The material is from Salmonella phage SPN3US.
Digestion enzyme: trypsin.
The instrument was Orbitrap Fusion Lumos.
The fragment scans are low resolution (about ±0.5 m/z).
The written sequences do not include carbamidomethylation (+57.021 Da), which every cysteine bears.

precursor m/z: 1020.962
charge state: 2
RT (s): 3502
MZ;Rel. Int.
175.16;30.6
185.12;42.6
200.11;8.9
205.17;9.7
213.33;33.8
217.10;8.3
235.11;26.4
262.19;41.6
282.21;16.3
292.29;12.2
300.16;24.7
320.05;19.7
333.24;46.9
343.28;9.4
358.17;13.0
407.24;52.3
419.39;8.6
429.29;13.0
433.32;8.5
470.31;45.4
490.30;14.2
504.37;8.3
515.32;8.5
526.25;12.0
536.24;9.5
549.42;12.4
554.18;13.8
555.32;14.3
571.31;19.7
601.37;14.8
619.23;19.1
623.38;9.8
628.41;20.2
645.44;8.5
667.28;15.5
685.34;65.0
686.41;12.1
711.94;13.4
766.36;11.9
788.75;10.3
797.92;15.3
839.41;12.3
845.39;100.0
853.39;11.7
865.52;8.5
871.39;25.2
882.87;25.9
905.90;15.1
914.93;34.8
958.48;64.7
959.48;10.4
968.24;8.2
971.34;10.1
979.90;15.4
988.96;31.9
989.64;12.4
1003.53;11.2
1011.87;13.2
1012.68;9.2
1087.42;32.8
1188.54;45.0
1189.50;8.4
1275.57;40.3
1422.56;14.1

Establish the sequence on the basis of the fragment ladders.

In neutral form, the 2+ precursor at m/z 1020.962 has a mass of 2039.909 Da.

In the y series, reading runs from the C-terminus and begins at water plus a proton (19.018):
y1 175.16: +156.14 = R
y2 262.19: +87.03 = S
y3 333.24: +71.05 = A
y4 470.31: +137.07 = H
y5 571.31: +101.00 = T
y6 628.41: +57.10 = G
y7 685.34: +56.93 = G
y8 845.39: +160.05 = C(+57.02)
y9 958.48: +113.09 = L/I
y10 1087.42: +128.94 = E
y11 1188.54: +101.12 = T
y12 1275.57: +87.03 = S
y13 1422.56: +146.99 = F
Delta (MH+ - last y): 618.36 = a gap that this step does not resolve

With a proton (1.007) as the starting point, the b ladder from the N-terminus reads:
b2 213.33: +212.32 = a gap (could be D + P, or L/I + V, in either order)
b3 300.16: +86.83 = S
b5 504.37: +204.21 = a gap (could be F + G, or G + M(+15.99), in either order)
b6 619.23: +114.86 = D
b7 766.36: +147.13 = F
b8 853.39: +87.03 = S

Result: (212.32 Da)S(204.21 Da)DFSTELCGGTHASR, incomplete where a mass is shown. Read L as L or I.

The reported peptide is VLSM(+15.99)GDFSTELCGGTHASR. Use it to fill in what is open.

VL accounts for the 212.32 gap (calc. 212.152).
M(+15.99)G accounts for the 204.21 gap (calc. 204.057).
Whole peptide: calculated 2039.904 Da, measured 2039.909.

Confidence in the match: firm
Ion assignments: 175.16: y1; 262.19: y2; 333.24: y3; 470.31: y4; 571.31: y5; 628.41: y6; 685.34: y7; 845.39: y8; 958.48: y9; 1087.42: y10; 1188.54: y11; 1275.57: y12; 1422.56: y13; 711.94: y13^2; 797.92: y15^2; 871.39: y16^2; 914.93: y17^2; 971.34: y18^2; 213.33: b2; 300.16: b3; 504.37: b5; 619.23: b6; 766.36: b7; 853.39: b8; 667.28: y7-H2O; 282.21: b3-H2O; 429.29: b4-H2O; 601.37: b6-H2O; 185.12: a2; 1011.87: precursor-H2O^2; 686.41: y7 iso1; 959.48: y9 iso1; 1189.50: y11 iso1